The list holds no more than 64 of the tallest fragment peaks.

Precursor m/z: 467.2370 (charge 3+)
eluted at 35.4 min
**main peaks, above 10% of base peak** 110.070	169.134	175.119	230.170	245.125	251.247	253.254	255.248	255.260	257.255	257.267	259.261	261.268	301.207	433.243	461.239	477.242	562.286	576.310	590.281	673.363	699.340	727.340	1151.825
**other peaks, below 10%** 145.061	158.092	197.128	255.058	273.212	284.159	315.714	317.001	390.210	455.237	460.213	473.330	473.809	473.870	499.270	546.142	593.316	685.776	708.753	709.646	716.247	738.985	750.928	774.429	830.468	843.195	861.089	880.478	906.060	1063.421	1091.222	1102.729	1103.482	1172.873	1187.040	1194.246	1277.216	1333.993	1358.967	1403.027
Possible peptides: {"[TMT6plex]-AC[Carbamidomethyl]EHPVSGASR": 0.99}
Mods: a TMT 6/10/11-plex tag on the N-terminus and carbamidomethylation on C2
Formula: C54[13C]4H95N18[15N]O19S
Bonds covered: 8 of 10
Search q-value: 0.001
Protein: Origin recognition complex subunit 3 (MGAL_10B062602, A0A8B6EAG1)
Observed mass: 1398.689 Da
Peak identities: 175.119 [y1+], 390.210 [y4+], 477.242 [y5+], 576.310 [y6+], 673.363 [y7+], 301.207 [b1+], 461.239 [b2+], 590.281 [b3+], 727.340 [b4+], 158.092 [y1-NH3+], 245.125 [y2-NH3+], 460.213 [y5-NH3+], 273.212 [a1+], 433.243 [a2+], 562.286 [a3+], 699.340 [a4+], 145.061 [SG internal], 169.134 [PV-CO internal], 197.128 [PV internal], 284.159 [PVS internal], 110.070 [immonium H], 230.170 [cleaved tag]

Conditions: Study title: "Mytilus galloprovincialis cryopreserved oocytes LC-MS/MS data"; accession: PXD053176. The sample derives from Mytilus galloprovincialis. The proteins were cleaved with trypsin. Measurements were performed with LTQ Orbitrap Elite as the instrument.